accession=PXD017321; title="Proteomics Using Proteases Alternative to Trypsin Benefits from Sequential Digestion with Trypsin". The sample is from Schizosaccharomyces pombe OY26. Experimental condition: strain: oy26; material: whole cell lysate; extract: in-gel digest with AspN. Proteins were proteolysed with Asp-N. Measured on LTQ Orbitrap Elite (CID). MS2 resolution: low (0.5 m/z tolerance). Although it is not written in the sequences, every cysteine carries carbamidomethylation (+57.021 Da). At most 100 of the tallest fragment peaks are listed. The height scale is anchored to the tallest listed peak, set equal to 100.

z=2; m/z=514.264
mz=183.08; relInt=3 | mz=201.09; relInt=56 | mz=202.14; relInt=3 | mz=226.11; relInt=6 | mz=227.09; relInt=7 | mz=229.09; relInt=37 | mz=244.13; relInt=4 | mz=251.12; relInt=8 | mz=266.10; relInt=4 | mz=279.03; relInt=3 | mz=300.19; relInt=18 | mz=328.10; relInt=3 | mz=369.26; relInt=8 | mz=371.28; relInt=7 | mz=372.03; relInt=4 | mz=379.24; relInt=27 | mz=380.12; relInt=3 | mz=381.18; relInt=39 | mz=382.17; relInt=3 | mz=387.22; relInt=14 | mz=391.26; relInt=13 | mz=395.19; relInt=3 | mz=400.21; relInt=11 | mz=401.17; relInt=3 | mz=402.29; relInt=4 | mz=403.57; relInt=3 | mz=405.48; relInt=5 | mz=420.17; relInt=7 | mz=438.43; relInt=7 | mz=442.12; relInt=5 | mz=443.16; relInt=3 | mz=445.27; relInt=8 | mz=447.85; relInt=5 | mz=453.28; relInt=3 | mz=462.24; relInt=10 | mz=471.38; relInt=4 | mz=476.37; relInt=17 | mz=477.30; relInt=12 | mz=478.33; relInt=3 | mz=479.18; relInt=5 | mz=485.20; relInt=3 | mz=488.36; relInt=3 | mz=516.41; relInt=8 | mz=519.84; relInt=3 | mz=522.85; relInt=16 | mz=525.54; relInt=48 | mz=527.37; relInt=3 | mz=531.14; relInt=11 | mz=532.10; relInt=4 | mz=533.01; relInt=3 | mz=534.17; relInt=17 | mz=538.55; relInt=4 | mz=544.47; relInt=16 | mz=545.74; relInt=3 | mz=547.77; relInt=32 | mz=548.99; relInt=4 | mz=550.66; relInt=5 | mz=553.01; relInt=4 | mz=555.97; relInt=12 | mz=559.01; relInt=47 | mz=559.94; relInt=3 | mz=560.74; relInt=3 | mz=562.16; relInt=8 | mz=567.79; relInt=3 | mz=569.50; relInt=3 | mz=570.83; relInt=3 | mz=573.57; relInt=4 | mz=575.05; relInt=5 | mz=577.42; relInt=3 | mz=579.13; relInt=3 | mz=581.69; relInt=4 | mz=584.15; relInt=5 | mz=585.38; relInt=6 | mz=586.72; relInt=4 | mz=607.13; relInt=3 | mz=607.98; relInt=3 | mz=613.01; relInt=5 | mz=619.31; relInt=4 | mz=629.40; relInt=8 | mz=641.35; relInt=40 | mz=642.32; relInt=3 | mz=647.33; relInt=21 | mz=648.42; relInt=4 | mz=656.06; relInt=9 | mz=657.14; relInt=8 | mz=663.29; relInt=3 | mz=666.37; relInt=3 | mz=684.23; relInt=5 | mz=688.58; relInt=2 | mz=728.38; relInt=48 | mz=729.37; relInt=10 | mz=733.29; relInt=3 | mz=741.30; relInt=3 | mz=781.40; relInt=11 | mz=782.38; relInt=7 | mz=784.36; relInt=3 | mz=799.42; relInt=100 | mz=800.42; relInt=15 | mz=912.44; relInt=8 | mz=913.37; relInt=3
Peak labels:
201.09 → a2
226.11 → y2-H2O
227.09 → y2-NH3
229.09 → b2
244.13 → y2
300.19 → b3
369.26 → b4-H2O
381.18 → y3
382.17 → y3 iso1
387.22 → b4
391.26 → y7-H2O^2
400.21 → y7^2
534.17 → b5
629.40 → b6-H2O
641.35 → y5
642.32 → y5 iso1
647.33 → b6
648.42 → b6 iso1
728.38 → y6
729.37 → y6 iso1
781.40 → y7-H2O
784.36 → b7
799.42 → y7
800.42 → y7 iso1
912.44 → b8 or y8
What it could be:
  DIASFIHQP (99%)
Mods: none; Molecular formula: C47H70N12O14; Theoretical neutral mass: 1026.5134 Da; Cleavages seen: 6 of 8; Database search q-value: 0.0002; Order taken from the database: D1-I2, Q8-P9